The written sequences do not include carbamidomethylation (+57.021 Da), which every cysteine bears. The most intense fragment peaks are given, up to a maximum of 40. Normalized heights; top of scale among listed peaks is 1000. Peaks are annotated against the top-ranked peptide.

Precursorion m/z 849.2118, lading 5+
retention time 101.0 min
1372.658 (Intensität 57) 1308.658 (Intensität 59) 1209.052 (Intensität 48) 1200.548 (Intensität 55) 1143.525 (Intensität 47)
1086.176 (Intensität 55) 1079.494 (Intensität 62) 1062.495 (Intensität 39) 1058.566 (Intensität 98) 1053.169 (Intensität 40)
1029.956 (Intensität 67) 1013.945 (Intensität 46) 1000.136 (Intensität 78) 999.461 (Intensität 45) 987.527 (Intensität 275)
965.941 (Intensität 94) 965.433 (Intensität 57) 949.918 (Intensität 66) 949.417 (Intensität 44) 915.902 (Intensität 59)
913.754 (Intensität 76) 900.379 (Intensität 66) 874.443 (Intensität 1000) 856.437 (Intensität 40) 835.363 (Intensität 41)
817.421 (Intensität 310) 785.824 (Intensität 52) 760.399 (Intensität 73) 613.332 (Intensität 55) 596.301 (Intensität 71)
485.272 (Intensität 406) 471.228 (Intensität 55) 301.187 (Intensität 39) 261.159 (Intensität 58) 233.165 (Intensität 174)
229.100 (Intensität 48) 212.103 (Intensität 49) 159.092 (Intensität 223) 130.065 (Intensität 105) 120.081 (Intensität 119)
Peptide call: no peptide assigned
Precursor neutral mass: 4241.023 Da

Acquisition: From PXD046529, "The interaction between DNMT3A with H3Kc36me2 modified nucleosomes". Derived from Homo sapiens. Sample conditions: material: recombinant DNMT3A1 (1-427) in complex with H3Kc36me2 nucleosomes; treatment: EDC/sulfo-NHS cross-linking; extract: gel bands above DNMT3A1 1-427, tryptic digest. Digest: trypsin. Tandem mass spectra were obtained on Orbitrap Fusion Lumos.